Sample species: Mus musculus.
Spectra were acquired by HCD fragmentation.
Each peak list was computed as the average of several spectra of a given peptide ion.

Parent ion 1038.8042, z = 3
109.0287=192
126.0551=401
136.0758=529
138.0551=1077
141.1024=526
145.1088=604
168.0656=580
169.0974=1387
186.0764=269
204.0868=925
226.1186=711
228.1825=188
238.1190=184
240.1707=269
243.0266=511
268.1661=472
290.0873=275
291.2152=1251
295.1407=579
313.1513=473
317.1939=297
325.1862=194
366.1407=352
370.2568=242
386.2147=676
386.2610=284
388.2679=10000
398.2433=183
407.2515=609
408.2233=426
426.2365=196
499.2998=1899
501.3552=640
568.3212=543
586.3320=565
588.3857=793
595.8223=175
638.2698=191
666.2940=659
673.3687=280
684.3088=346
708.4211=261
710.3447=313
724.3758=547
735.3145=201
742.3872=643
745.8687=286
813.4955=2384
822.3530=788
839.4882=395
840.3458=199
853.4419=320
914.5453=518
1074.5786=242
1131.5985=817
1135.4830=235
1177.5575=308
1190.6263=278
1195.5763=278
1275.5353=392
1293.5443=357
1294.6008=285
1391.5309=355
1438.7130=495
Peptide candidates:
1. [+144.1021]-TAS[+79.9663]ISSS[+79.9663]PSEGTPAVGSYGC[+57.0215]TPQSLPK[+144.1021] - 80%
2. [+144.1021]-TAS[+79.9663]ISSSPSEGT[+79.9663]PAVGSYGC[+57.0215]TPQSLPK[+144.1021] - 5%
3. [+144.1021]-TAS[+79.9663]ISSSPS[+79.9663]EGTPAVGSYGC[+57.0215]TPQSLPK[+144.1021] - 5%
Protein match: La-related protein 1 (Larp1, Q6ZQ58)
Location: 822-848
Species: Mus musculus
Fragment annotation (best match): {"388.2679": "y2", "813.4955": "y6", "499.2998": "b4-H3PO4", "169.0974": "internal PA", "291.2152": "y1", "1131.5985": "y9", "588.3857": "y4", "226.1186": "internal PQ", "386.2147": "b3-H3PO4", "666.2940": "b5-H2O", "501.3552": "y3", "407.2515": "y6++", "145.1088": "cleaved tag", "295.1407": "internal PQS-H2O", "586.3320": "b5-H3PO4", "136.0758": "Imm-Y", "141.1024": "internal PA-CO", "914.5453": "y7", "1438.7130": "y12", "313.1513": "internal PQS", "268.1661": "internal PAV", "1391.5309": "b12-H2O", "684.3088": "b5", "853.4419": "y15++", "317.1939": "b2", "673.3687": "b6-H3PO4", "370.2568": "y2-H2O", "1074.5786": "y8", "426.2365": "internal PQSL", "325.1862": "internal PAVG", "398.2433": "y6-H2O++"}